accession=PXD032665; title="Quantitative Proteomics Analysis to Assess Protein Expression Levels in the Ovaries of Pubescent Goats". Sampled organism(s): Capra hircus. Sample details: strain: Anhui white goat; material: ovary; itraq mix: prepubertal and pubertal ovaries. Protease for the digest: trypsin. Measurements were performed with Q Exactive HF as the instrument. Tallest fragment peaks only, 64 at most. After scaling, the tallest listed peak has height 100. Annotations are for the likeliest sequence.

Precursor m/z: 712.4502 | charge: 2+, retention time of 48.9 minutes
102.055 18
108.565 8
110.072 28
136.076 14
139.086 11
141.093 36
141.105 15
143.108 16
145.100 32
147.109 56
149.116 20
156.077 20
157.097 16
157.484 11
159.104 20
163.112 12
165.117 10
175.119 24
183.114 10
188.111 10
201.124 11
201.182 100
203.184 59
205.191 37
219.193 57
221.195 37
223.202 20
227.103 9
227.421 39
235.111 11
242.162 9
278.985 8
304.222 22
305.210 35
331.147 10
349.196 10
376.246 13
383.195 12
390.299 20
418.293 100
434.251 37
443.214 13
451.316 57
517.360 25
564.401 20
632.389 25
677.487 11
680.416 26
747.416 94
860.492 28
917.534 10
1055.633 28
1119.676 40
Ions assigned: cleaved tag at 305.21 | a1 at 390.30 | b1 at 418.29 | internal VDDI at 443.21 | y1 at 451.32 | b2 at 517.36 | y2 at 564.40 | b3 at 632.39 | y3 at 677.49 | b4 at 747.42 | b5 at 860.49
Peptide call: [iTRAQ8plex]-LVDDILK[iTRAQ8plex] 0.95
Modifications: an iTRAQ 8-plex tag on the N-terminus and an iTRAQ 8-plex tag on K7
Molecular formula: C51[13C]14H114N14[15N]2O18
Calculated monoisotopic mass: 1422.8907 Da
Precursor error: -3.4 ppm
Cleavages seen: 6 of 6
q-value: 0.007